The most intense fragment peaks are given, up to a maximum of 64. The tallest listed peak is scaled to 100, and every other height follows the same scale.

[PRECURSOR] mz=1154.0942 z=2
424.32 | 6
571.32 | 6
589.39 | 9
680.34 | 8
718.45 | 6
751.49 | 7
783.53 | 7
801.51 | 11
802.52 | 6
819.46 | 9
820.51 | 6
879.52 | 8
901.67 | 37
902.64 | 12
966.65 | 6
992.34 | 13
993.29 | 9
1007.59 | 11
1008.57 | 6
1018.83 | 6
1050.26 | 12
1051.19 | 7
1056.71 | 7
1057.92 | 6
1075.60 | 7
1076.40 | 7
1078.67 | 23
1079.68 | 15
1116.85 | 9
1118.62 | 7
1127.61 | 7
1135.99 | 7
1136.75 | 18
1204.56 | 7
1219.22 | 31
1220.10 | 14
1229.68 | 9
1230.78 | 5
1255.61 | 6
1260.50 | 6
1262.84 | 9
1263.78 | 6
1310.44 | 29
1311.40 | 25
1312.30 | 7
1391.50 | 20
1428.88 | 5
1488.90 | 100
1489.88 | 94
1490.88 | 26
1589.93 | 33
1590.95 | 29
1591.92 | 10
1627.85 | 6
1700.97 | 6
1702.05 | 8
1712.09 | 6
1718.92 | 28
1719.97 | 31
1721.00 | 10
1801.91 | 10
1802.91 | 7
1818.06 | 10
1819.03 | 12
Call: FSAALVETPELAAQQASTTMLK [0.99]
Modifications: none
Chemical formula: C101H167N25O34S
Error: -3.9 ppm
Intensity explained: 55%
Backbone bonds with an ion: 10 of 21
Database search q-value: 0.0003
Source protein: Ketoreductase domain-containing protein (CHLRE_03g191850v5, A8IWD2)
Order not fixed by the main ion series: F1-L5, P9-E10, L11-A12, S17-K22
Peak assignments:
mz,ion
1488.90,y14
1489.88,y14+i
1589.93,y15
1719.97,y16+i
1590.95,y15+i
1718.92,y16
1078.67,y10
1079.68,y10+i
1819.03,y17+i
1007.59,y9
801.51,b8-18
1818.06,y17
819.46,b8
1262.84,y12
1229.68,b12
589.39,b6
680.34,y6
879.52,y8
751.49,y7
571.32,b6-18
820.51,b8+i
1700.97,y16-18
718.45,b7
1008.57,y9+i
1627.85,b16
1263.78,y12+i
1428.88,b14
1230.78,b12+i

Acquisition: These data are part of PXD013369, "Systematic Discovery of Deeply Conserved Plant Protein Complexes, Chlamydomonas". organism=Chlamydomonas reinhardtii. Sample conditions: run type: fraction series; strain: UTEX 2337 (cell wall-less); material: whole cells; extract: nuclear extract (CelLytic PN kit); method: size exclusion fractionation (BioSep-SEC-s4000), Orbitrap Fusion; fraction: 34. Proteins were subjected to digestion with trypsin. Expect fragment mass errors of up to 0.5 m/z.